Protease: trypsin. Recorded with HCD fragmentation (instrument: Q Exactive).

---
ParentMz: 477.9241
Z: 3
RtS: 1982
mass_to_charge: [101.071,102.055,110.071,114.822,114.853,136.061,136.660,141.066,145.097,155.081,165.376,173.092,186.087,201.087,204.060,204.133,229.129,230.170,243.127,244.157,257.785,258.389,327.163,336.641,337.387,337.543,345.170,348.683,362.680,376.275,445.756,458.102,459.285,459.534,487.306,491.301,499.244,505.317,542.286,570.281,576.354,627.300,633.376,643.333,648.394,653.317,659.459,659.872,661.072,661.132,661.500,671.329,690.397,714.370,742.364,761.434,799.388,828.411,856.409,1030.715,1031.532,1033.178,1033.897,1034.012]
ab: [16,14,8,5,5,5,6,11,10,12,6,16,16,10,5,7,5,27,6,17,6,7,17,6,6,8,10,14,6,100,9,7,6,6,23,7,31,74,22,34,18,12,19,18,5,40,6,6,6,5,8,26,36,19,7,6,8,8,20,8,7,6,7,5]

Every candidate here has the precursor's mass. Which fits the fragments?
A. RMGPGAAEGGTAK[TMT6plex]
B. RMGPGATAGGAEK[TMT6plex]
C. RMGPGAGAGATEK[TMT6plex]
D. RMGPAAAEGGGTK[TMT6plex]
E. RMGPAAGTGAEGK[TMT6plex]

RMGPGATAGGAEK[TMT6plex] (B). Matching the b and y ions to the spectrum gives 5 for A, 13 for B, 7 for C, 4 for D and 7 for E.

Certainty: confident, 99%
What each peak is:
376.28: y_1
505.32: y_2
576.35: y_3
633.38: y_4
690.40: y_5
761.43: y_6
345.17: b_3
499.24: b_5
570.28: b_6
671.33: b_7
742.36: b_8
799.39: b_9
856.41: b_10
487.31: y_2-H2O
244.16: y_2-H2O²⁺
327.16: b_3-H2O
653.32: b_7-H2O
362.68: b_8-H2O²⁺
542.29: a_6
643.33: a_7
714.37: a_8
828.41: a_10
145.10: int(AT-CO)
155.08: int(GP)
173.09: int(AT)
186.09: int(AGG)
201.09: int(AE)
102.06: immonium E
230.17: intact tag